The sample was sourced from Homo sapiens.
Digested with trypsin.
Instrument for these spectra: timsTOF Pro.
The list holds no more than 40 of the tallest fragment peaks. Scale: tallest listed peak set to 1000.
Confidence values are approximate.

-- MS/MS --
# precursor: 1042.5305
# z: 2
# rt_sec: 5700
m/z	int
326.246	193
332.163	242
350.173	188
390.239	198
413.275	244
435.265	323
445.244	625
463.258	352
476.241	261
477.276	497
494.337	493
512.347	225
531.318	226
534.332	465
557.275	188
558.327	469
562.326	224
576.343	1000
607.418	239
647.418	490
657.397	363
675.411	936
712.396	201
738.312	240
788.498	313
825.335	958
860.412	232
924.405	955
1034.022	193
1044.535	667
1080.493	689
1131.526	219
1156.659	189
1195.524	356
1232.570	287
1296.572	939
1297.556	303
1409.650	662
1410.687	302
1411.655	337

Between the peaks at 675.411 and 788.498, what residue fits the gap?
It works out to 113.087, which fits leucine or isoleucine (L/I) (residue mass 113.084).

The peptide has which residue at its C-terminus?
The residue is arginine (R).

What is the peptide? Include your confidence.
- YSVLLVLTDGVVSDM[+15.9949]AETR	firm

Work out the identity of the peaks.
internal VLL at 326.246 | b3-H2O at 332.163 | b3 at 350.173 | internal SVLL at 413.275 | b4-H2O at 445.244 | b4 at 463.258 | y4 at 476.241 | b5-H2O at 558.327 | b5 at 576.343 | b6-H2O at 657.397 | b6 at 675.411 | y6 at 738.312 | b7 at 788.498 | y7 at 825.335 | y8-CH4SO at 860.412 | y8 at 924.405 | precursor-NH3++ at 1034.022 | y10 at 1080.493 | y11-CH4SO at 1131.526 | y11 at 1195.524 | y12-CH4SO at 1232.570 | y12 at 1296.572 | y13 at 1409.650